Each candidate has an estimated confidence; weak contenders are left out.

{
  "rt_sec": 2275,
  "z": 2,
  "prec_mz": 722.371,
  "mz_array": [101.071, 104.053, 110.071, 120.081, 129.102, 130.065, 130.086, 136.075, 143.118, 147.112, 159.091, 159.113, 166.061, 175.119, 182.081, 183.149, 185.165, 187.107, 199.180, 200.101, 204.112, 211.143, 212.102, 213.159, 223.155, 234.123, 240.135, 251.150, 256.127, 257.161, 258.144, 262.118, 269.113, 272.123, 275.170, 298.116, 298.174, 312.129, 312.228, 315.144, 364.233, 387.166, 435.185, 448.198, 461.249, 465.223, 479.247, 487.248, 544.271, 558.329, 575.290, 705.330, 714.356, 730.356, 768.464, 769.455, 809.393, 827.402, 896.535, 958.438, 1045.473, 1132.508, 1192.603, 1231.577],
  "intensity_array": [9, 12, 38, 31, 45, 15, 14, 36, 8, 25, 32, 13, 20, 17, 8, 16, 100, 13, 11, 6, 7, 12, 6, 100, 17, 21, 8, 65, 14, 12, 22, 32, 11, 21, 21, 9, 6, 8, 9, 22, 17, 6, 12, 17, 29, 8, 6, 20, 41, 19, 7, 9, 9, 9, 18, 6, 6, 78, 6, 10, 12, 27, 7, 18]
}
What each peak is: 104.053 [imm M], 129.102 [y1-18], 130.086 [y1-17], 147.112 [y1], 159.091 [imm W], 159.113 [VS-28 internal], 185.165 [a2], 187.107 [VS internal], 212.102 [PN internal], 213.159 [b2], 258.144 [y2-18], 312.228 [b3], 487.248 [y4], 544.271 [y5], 730.356 [y6], 809.393 [y7-18], 827.402 [y7], 958.438 [y8], 1045.473 [y9], 1132.508 [y10], 1231.577 [y11]
Suggested sequence: VLVSSMPWGPNEK
Confidence: 0.99
Elemental formula: C65H102N16O19S; Calculated monoisotopic mass: 1442.7228 Da; Matched intensity: 47%; Bond coverage: 9 of 12; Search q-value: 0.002; Source protein: Uncharacterized protein (PCOR1329_LOCUS2563, A0ABN9PKD5); Peptide ends: one end was not made by the enzyme

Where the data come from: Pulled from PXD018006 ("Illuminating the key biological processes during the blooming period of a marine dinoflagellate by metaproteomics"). The sample was prepared from Prorocentrum donghaiense. Recorded for this sample: material: cells (field phytoplankton); setting: coastal sea, dinoflagellate bloom area; extract: tryptic peptides, high-pH reversed-phase fraction. Digestion: trypsin. Spectra from Q Exactive HF, fragmentation method HCD.